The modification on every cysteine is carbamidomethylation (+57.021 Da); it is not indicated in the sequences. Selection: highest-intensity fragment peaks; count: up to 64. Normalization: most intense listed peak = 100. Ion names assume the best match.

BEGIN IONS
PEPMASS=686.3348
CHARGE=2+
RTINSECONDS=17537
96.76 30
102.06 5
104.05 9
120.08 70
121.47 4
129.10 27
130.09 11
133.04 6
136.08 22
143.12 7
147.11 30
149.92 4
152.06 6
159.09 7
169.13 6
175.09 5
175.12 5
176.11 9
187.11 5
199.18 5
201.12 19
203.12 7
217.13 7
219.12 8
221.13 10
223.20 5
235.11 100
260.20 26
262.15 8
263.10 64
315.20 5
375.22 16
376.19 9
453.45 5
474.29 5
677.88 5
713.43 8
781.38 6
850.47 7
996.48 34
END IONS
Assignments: {"imm F": 120.08, "y1-18": 129.10, "y1-17": 130.09, "imm C(cam)": 133.04, "y1": 147.11, "internal-LS": 201.12, "a2": 235.11, "y2": 260.20, "b2": 263.10, "y3": 375.22, "b3": 376.19, "y4": 474.29, "y6": 781.38, "y8": 996.48}
Hits:
#1 DFLSQCFVDLK (99%)
Modified residues: only the fixed ones
Calculated monoisotopic mass: 1370.6540 Da
Source protein: ATP synthase subunit b (TRIADDRAFT_63741, B3RRP7)
Neutral mass: 1370.655 Da
Stretches of unproven order: D1-F2, S4-Q5, C6-F7

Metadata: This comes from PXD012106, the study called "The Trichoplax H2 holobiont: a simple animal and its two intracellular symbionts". Sampled organism(s): Trichoplax sp. H2. The sample: material: whole animals. Proteins were proteolysed with trypsin. Acquired on Q Exactive with HCD.